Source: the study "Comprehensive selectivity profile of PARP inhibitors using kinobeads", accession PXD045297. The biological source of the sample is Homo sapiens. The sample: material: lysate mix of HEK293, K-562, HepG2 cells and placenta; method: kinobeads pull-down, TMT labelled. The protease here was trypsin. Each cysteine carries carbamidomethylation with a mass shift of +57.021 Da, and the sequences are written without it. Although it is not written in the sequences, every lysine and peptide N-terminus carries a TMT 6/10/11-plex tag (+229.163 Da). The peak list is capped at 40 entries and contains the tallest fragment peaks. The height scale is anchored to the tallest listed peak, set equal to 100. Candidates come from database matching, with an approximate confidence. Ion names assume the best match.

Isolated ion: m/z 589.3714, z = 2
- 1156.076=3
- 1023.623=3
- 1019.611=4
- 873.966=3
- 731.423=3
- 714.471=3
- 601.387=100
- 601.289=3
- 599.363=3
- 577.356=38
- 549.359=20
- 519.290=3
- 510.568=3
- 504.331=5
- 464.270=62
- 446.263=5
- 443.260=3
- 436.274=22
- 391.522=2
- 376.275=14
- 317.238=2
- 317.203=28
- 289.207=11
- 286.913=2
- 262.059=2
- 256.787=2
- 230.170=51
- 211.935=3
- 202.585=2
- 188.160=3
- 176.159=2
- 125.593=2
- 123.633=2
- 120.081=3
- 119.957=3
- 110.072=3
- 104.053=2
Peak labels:
- 376.275: y1 +K
- 504.331: y3 +GA
- 601.387: y4 +P
- 714.471: y5 +I
- 317.203: b1 +S
- 464.270: b2 +F
- 577.356: b3 +I
- 731.423: b5 +PG
- 446.263: b2-H2O
- 289.207: a1
- 436.274: a2
- 549.359: a3
- 120.081: Imm-F
- 230.170: tag ion
Rank 1: SFIPGAK
Conf.: confident, 99%
Other possibilities: -
Calculated monoisotopic mass: 1176.7272 Da | Share of listed intensity explained: 86% | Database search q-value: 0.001 | Taxon: Homo sapiens | Observed mass: 1176.728 Da